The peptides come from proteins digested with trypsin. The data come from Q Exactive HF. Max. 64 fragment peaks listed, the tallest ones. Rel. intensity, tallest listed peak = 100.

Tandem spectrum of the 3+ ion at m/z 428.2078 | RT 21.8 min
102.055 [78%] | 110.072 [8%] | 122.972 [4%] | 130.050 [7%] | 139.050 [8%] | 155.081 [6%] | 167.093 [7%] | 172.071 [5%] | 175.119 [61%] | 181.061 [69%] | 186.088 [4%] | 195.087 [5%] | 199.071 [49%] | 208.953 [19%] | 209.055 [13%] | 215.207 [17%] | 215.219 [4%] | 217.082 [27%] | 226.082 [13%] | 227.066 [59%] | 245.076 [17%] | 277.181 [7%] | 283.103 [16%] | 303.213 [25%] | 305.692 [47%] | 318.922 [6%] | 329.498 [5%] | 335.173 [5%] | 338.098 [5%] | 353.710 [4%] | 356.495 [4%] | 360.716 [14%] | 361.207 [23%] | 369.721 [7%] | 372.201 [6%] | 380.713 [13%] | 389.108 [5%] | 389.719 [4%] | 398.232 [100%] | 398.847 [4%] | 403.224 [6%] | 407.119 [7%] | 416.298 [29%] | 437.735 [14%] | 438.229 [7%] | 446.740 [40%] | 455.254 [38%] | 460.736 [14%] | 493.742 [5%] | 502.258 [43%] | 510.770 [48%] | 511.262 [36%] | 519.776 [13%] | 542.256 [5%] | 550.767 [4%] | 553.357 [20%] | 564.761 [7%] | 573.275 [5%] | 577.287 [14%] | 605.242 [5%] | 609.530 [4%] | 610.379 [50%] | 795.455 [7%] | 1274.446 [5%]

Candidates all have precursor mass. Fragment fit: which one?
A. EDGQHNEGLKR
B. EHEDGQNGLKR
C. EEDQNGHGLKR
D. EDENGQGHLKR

EDENGQGHLKR, labeled D. Matches (b and y ions) = 6 for A, 4 for B, 7 for C and 14 for D.

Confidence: 99%
Fragment ions: 175.12 y1; 303.21 y2; 416.30 y3; 553.36 y4; 277.18 y4²⁺; 610.38 y5; 305.69 y5²⁺; 369.72 y6²⁺; 795.46 y7; 398.23 y7²⁺; 455.25 y8²⁺; 519.78 y9²⁺; 577.29 y10²⁺; 245.08 b2; 361.21 y6-NH3²⁺; 389.72 y7-NH3²⁺; 446.74 y8-NH3²⁺; 510.77 y9-H2O²⁺; 511.26 y9-NH3²⁺; 227.07 b2-H2O; 102.06 a1; 217.08 a2; 167.09 GH-CO internal; 172.07 NG internal; 186.09 GQ internal; 195.09 GH internal; 110.07 imm. H